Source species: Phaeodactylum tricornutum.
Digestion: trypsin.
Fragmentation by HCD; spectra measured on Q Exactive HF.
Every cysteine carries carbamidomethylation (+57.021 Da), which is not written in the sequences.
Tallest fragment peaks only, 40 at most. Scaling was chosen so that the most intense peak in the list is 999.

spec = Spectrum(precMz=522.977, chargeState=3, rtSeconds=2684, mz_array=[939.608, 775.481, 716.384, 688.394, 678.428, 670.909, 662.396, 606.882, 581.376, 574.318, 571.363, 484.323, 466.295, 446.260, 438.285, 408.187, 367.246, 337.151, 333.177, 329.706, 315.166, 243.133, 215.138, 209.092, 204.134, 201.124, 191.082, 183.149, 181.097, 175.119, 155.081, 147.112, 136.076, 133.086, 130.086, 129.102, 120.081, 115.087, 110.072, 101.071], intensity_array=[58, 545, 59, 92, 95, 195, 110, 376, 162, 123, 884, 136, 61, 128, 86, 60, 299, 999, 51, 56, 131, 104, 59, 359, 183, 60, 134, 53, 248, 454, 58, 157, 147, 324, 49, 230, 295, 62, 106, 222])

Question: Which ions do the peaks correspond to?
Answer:
m/z 175.119: y1 +R
m/z 484.323: y4 +PLV
m/z 581.376: y5 +P
m/z 678.428: y6 +P
m/z 775.481: y7 +P
m/z 466.295: y8(2+) +R
m/z 571.363: y10(2+) +PL
m/z 606.882: y11(2+) +A
m/z 670.909: y12(2+) +Q
m/z 662.396: y12-NH3(2+)
m/z 209.092: b2-H2O
m/z 337.151: b3-H2O
m/z 408.187: b4-H2O
m/z 688.394: b13-NH3(2+)
m/z 367.246: int. PLR
m/z 438.285: int. APLR
m/z 101.071: imm(Q)

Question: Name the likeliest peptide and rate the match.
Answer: EPQAPLRPPPPLVR
Confidence: 0.99

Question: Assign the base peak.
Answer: It is b3-H2O at m/z 337.151: the first 3 residues (EPQ), charge 1+ after loss of water.

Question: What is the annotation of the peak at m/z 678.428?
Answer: The ion at m/z 678.428 is y6, corresponding to the last 6 residues (PPPLVR), charge 1+.

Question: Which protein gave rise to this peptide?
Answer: Uncharacterized protein (PHATRDRAFT_49618, B7GB85), residues 396 to 409.